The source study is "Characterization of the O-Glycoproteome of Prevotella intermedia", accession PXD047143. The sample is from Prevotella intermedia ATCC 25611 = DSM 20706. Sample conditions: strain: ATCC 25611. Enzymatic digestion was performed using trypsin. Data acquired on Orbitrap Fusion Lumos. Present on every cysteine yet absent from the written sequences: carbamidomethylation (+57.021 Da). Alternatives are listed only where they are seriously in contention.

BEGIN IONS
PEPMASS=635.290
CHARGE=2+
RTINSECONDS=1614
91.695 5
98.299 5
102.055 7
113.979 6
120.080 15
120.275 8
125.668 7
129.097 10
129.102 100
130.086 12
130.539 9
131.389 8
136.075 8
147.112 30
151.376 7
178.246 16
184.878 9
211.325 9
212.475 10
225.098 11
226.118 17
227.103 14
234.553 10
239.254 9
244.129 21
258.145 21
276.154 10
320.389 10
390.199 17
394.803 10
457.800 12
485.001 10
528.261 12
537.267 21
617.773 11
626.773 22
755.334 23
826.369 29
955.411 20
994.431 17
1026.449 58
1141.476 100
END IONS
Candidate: KDAEAW[Dioxidation]FNEK
Certainty: high, 90%
Calculated monoisotopic mass: 1268.5673 Da
Share of listed intensity explained: 72%
Bond coverage: 9 of 9
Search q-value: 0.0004
Protein match: Keratin, type I cytoskeletal 10 (KRT10, P13645)
Organism: Homo sapiens
Observed mass: 1268.565 Da
Annotated peaks: 1141.476 is y(9) | 129.102 is y(1)-H2O | 1026.449 is y(8) | 147.112 is y(1) | 826.369 is y(6) | 755.334 is y(5) | 626.773 is prec-NH3²⁺ | 258.145 is y(2)-H2O | 537.267 is y(4) | 244.129 is b(2) | 955.411 is y(7) | 390.199 is y(3) | 994.431 is b(8) | 226.118 is b(2)-H2O | 120.080 is immonium F | 227.103 is b(2)-NH3 | 130.086 is y(1)-NH3 | 276.154 is y(2) | 102.055 is immonium E